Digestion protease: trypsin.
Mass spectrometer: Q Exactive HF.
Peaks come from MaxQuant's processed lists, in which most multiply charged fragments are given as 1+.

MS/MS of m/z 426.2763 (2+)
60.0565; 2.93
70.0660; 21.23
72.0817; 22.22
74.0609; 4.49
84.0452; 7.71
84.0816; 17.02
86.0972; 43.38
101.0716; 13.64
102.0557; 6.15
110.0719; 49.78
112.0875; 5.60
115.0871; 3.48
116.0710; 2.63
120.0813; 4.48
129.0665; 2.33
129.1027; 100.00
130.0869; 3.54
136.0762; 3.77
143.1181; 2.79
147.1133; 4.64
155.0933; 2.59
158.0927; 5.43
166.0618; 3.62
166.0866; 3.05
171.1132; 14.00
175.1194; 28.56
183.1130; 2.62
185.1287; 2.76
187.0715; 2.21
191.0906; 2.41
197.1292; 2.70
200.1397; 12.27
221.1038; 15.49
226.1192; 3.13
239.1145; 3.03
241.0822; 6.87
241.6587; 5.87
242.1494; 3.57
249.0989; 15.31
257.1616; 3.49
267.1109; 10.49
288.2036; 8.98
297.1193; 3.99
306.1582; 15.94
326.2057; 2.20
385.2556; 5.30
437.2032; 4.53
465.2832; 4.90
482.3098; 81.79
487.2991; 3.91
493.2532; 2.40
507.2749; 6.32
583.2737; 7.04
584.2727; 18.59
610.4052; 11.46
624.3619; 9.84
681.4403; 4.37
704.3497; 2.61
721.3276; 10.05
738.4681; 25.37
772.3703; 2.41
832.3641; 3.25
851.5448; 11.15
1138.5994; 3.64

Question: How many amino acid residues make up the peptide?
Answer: Number of residues: 8.

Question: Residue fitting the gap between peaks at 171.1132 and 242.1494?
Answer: gap=71.0362; residue=alanine (A); residue mass=71.0371

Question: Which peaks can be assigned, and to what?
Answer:
- 175.1194: y1 +R
- 288.2036: y2 +L
- 385.2556: y3 +P
- 482.3098: y4 +P
- 241.6587: y4++
- 610.4052: y5 +K
- 681.4403: y6 +A
- 738.4681: y7 +G
- 171.1132: b2 +LG
- 242.1494: b3 +A
- 158.0927: y1-NH3
- 465.2832: y4-NH3
- 143.1181: a2
- 851.5448: p
- 257.1616: int GAK
- 70.0660: imm(P)
- 84.0816: imm(K-NH3)
- 86.0972: imm(L/I)
- 112.0875: imm(R-NH3)

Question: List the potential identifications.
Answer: LGAKPPLR (prob. 99%)

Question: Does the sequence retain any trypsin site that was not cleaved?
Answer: Count: 0.

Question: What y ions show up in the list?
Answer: y1, y2, y3, y4, y5, y6 and y7.